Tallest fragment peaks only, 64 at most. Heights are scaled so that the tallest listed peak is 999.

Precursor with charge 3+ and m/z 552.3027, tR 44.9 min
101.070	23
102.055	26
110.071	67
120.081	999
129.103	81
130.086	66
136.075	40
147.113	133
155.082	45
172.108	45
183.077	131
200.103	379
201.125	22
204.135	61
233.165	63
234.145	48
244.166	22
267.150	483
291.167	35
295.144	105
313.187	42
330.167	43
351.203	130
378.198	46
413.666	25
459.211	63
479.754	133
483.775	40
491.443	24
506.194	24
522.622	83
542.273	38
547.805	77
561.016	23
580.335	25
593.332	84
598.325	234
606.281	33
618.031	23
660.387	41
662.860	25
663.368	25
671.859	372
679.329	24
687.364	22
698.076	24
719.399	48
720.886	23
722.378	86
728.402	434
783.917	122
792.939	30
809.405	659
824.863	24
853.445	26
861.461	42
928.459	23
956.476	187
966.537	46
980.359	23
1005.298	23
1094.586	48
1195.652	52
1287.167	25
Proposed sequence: AQLFTQITRFASGSK (99%)
Mods: none
Mass error: +1.5 ppm
Backbone bonds with an ion: 10 of 14
Protein's organism: Homo sapiens
Annotated peaks: 101.070 immonium Q, 120.081 immonium F, 129.103 y1-H2O, 130.086 y1-NH3, 147.113 y1, 172.108 a2, 183.077 b2-NH3, 200.103 b2, 234.145 y2, 291.167 y3, 313.187 b3, 378.198 y4, 483.775 y9^2, 547.805 y10^2, 598.325 y11^2, 662.860 y12-H2O^2, 671.859 y12^2, 719.399 y13-H2O^2, 728.402 y13^2, 783.917 y14-NH3^2, 853.445 y8, 966.537 y9, 1094.586 y10, 1195.652 y11
Probably mixed in: FFSELEFGK/2 at m/z 552.28, with 204.135 y2, 295.144 b2, 351.203 y3, 593.332 y5, 809.405 y7, 956.476 y8

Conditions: The sample comes from Homo sapiens. Digestion was done with trypsin. Fragmentation | HCD.